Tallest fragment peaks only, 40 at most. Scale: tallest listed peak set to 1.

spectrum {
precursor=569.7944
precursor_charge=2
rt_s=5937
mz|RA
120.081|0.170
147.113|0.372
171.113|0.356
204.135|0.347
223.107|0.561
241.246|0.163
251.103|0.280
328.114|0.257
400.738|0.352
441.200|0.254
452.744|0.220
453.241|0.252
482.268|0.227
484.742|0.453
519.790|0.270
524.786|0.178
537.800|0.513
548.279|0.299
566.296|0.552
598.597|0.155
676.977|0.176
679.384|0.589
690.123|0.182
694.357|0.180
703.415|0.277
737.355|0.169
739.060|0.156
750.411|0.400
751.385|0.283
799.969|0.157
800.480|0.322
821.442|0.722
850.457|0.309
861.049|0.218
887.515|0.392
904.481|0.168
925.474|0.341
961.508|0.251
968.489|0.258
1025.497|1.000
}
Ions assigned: 120.081 Imm-F; 147.113 y1; 171.113 b2; 452.744 y7-CH4SO²⁺; 453.241 y7-CH4SO²⁺ iso1; 484.742 y7²⁺; 537.800 parent-CH4SO²⁺; 750.411 y5; 821.442 y6; 904.481 y7-CH4SO; 1025.497 y8
Candidate sequences:
* LGM(ox)ADK(succ)LFK (prob. 55%)
* LGM(ox)ADKLFK(succ) (prob. 35%)
The fragments leave the site open.
From protein: Ubiquinone biosynthesis monooxygenase COQ6, mitochondrial (COQ6, P53318) | Neutral mass: 1137.574 Da

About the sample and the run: Source organism: Saccharomyces cerevisiae. Protease for the digest: trypsin. How were the spectra acquired? On LTQ Orbitrap Elite, using HCD.